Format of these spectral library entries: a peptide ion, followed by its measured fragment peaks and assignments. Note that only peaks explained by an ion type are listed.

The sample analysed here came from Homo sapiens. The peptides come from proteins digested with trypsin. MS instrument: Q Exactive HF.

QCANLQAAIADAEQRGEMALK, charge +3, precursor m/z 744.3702
(1573.812, 216) y15
(1502.756, 213) y14
(1318.646, 779) y12
(1247.608, 351) y11
(1132.582, 327) y10
(1000.516, 211) y19^2+
(977.450, 284) b19-H2O^2+
(932.492, 205) y8
(907.981, 253) y17^2+
(851.438, 512) y16^2+
(842.924, 407) y16-NH3^2+
(842.425, 239) y16-H2O^2+
(787.406, 999) y15^2+
(751.884, 614) y14^2+
(738.364, 512) precursor-H2O^3+
(716.365, 323) y13^2+
(659.827, 483) y12^2+
(566.793, 388) y10^2+
(513.214, 645) b5-NH3
(400.129, 582) b4-NH3
(399.146, 205) b4-H2O
(331.235, 174) y3
(303.112, 222) b3
(271.141, 208) internal QAA
(260.197, 424) y2
(242.151, 396) internal LQ
(232.075, 381) b2
(228.136, 202) internal NL
(214.066, 172) b2-H2O
(204.081, 328) a2
(200.139, 188) internal NL-CO
(186.088, 421) internal AN
(185.130, 215) internal AI
(157.133, 202) internal AI-CO
(147.113, 958) y1
(130.087, 486) y1-NH3
(129.102, 885) y1-H2O
Estimated confidence: confident